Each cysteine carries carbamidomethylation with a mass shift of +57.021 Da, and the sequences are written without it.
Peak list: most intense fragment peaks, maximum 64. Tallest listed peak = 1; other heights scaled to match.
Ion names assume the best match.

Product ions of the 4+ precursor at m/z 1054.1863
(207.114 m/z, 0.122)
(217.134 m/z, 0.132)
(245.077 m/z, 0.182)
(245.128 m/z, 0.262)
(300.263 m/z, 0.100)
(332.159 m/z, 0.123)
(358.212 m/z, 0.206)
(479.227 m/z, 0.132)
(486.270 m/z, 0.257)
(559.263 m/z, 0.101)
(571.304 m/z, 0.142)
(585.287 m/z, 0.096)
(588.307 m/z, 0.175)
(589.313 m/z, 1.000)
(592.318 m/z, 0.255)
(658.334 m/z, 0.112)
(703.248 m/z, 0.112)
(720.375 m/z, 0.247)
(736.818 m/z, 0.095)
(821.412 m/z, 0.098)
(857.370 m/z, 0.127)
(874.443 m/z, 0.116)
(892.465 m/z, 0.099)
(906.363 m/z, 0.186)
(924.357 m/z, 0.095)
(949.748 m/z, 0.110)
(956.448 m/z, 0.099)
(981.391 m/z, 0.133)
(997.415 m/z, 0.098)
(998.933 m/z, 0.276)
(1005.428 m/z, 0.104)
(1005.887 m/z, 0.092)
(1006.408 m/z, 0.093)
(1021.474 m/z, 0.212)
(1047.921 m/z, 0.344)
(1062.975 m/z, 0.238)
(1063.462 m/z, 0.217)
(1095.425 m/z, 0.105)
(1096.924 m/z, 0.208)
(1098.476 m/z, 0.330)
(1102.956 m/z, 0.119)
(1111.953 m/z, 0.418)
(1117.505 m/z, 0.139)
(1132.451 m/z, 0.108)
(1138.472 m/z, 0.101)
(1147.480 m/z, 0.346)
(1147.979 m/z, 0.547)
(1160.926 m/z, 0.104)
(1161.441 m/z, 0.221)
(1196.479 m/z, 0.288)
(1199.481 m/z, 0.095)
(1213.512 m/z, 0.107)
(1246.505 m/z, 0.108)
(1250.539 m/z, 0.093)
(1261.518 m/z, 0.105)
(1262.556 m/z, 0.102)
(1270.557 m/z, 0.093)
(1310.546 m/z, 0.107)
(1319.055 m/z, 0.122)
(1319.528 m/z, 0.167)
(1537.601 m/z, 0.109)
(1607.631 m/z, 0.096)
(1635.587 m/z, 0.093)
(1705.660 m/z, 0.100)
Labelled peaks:
589.31,y5
1199.48,y10
1635.59,y14
1096.92,y19++
1160.93,y21++
1196.48,y22++
332.16,b3
479.23,b4
592.32,b5
720.38,b6
821.41,b7
892.47,b8
571.30,y5-H2O
658.33,y6-H3PO4
924.36,y8-NH3
1537.60,y14-H3PO4
906.36,y16-H3PO4++
1047.92,y19-H3PO4++
1111.95,y21-H3PO4++
1147.48,y22-H3PO4++
1261.52,y24-H3PO4++
1319.06,y25-H3PO4++
874.44,b8-H2O
207.11,a2
217.13,PF-CO internal
245.08,ED internal
245.13,PF internal
358.21,PFL internal
486.27,PFLQ internal
1147.98,y22-H3PO4++ iso1
Match: FSPFLQTAEDNTQDEVAGAPADHHGPS[+79.9663]DEEQGS[+79.9663]PPEDK[+4.0251], probable, 90%
Calculated mass: 4212.7049 Da
Share of listed intensity explained: 59%
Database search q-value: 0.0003
Protein match: Ras-responsive element-binding protein 1 (RREB1, Q92766)
Position in protein: 1193-1230
Neutral mass: 4212.716 Da
Order not fixed by the main ion series: F1-P3, E9-V16, G18-A19, P20-H24, G25-D28, E29-S33, P34-K38

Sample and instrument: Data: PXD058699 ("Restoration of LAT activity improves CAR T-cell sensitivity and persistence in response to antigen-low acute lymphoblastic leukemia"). Sample from Homo sapiens. The digest was prepared with trypsin. Acquired on Q Exactive HF-X with HCD.